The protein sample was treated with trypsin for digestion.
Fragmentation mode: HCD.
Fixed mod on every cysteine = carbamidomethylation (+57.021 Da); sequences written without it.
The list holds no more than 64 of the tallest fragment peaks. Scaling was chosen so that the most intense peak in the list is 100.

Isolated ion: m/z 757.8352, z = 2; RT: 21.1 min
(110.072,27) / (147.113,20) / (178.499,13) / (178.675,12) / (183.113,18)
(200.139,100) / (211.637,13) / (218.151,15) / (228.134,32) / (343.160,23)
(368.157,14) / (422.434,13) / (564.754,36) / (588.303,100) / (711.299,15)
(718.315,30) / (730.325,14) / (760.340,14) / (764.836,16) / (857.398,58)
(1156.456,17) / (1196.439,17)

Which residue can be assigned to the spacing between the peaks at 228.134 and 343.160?
The spacing comes out at 115.026. That corresponds to aspartate (D), residue mass 115.027.

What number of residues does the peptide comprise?
Length: 15 residues.

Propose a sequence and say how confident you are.
  NIDDEAPGDPSDAAK, 99%

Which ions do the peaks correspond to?
147.113 -> y1, 200.139 -> a2, 218.151 -> y2, 228.134 -> b2, 343.160 -> b3, 588.303 -> y6, 760.340 -> y8, 857.398 -> y9

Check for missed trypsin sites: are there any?
None present.

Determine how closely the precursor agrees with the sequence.
Expected m/z 757.8339; deviation +1.7 ppm.